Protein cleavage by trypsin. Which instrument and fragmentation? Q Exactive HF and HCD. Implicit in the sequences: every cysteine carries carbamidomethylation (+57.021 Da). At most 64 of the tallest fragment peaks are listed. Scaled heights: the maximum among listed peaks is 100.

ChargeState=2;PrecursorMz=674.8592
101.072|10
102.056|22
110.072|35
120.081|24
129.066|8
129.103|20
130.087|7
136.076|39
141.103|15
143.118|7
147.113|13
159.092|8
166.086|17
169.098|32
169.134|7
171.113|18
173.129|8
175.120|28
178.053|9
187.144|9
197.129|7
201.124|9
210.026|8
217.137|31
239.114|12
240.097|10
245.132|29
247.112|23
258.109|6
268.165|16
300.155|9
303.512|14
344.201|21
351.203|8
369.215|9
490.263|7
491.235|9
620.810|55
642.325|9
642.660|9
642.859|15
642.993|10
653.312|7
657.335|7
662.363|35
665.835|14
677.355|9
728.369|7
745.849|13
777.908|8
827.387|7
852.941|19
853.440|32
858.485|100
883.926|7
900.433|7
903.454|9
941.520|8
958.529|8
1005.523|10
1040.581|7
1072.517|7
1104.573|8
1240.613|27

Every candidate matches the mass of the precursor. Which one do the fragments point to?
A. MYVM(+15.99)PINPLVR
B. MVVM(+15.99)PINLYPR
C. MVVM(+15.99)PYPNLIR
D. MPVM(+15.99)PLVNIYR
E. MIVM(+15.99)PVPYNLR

E
Matched ions (b and y): 1 for A, 2 for B, 1 for C, 1 for D and 7 for E.

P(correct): 98%
Annotated peaks: Y immonium = 136.076; y1 = 175.120; a2 = 217.137; b2 = 245.132; b3 = 344.201; b4 = 491.235; precursor-64^2 = 642.859; y5 = 662.363; y7 = 858.485; y8-64 = 941.520; y8 = 1005.523